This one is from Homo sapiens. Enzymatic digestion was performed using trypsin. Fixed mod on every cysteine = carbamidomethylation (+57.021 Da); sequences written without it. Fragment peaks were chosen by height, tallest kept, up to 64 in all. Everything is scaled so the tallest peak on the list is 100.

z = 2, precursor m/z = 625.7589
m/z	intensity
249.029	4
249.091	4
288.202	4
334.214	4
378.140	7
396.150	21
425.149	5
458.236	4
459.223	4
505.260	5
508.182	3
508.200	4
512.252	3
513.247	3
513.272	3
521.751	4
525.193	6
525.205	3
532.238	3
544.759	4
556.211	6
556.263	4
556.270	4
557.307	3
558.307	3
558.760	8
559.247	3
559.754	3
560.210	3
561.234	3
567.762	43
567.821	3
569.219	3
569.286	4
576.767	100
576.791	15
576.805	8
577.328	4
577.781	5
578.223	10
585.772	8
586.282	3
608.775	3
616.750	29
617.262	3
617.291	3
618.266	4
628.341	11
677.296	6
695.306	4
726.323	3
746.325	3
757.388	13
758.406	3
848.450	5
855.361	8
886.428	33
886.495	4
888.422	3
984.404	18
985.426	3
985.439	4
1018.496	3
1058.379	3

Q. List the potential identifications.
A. EHEEAVS(+79.97)VDR 0.99

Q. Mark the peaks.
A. [(576.767, "p-H3PO4++"), (886.428, "y8-H3PO4+"), (616.750, "p-H2O++"), (396.150, "b3+"), (984.404, "y8+"), (757.388, "y7-H3PO4+"), (628.341, "y6-H3PO4+"), (578.223, "b5-H2O+"), (855.361, "y7+"), (378.140, "b3-H2O+"), (525.193, "b4+"), (677.296, "b6-H2O+"), (556.211, "y4+"), (458.236, "y4-H3PO4+"), (695.306, "b6+"), (512.252, "y9-H3PO4++"), (1058.379, "b9-H2O+"), (561.234, "y9++"), (557.307, "y5-H3PO4+"), (726.323, "y6+")]

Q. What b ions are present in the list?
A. b3, b4 and b6.

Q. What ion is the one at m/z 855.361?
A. At m/z 855.361 the ion is y7+, which denotes the last 7 residues (EAVSVDR), charge 1+.